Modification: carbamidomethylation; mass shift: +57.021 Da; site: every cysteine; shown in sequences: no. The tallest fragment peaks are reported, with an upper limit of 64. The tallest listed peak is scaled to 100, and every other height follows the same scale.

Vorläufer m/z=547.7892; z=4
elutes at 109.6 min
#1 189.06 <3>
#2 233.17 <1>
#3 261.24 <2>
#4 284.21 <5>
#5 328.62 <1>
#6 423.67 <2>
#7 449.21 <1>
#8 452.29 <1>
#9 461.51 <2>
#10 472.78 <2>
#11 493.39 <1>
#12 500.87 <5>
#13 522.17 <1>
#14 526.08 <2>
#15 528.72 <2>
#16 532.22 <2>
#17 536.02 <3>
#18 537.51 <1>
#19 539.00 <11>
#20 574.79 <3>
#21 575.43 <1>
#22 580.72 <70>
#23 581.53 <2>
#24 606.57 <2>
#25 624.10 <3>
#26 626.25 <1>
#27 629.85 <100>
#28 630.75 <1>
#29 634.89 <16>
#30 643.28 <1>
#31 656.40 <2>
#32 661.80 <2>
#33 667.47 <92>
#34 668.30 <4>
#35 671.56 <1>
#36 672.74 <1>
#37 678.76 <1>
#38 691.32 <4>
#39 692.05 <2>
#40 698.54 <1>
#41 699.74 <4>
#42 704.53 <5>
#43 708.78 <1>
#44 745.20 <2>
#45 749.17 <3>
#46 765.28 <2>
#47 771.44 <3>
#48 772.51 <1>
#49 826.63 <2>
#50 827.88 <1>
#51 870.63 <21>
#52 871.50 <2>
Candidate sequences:
1) STIFPNFIGHTFAVYDGR(+10.01)K(+8.01): 99%
Mods: a heavy SILAC label on R18 and a heavy SILAC label on K19 | Chemical formula: C90[13C]12H148N20[15N]6O27 | Mass error: +2.1 ppm | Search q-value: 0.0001 | Taxon: Staphylococcus aureus | Neutral mass: 2187.128 Da | Order not shown by the fragments: S1-T2, P5-F7, H10-F12, A13-V14, Y15-K19
Ion assignments: 189.06 -> b2+, 284.21 -> b3-H2O+, 580.72 -> y15+++, 606.57 -> y10++, 629.85 -> y16+++, 634.89 -> y11++, 656.40 -> y5+, 667.47 -> y17+++, 691.32 -> y12++, 826.63 -> y7+, 870.63 -> y15++

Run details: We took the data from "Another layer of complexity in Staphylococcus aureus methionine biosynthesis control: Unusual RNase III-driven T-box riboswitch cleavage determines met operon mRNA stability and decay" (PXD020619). The sample under study is from Staphylococcus aureus subsp. aureus str. Newman. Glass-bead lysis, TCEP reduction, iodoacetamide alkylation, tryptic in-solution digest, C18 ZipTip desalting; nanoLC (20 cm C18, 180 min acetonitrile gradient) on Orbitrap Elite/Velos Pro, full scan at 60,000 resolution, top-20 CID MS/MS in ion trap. Proteolysis was carried out with trypsin. Spectra were acquired by CID fragmentation. MS2 resolution: low (0.5 m/z tolerance).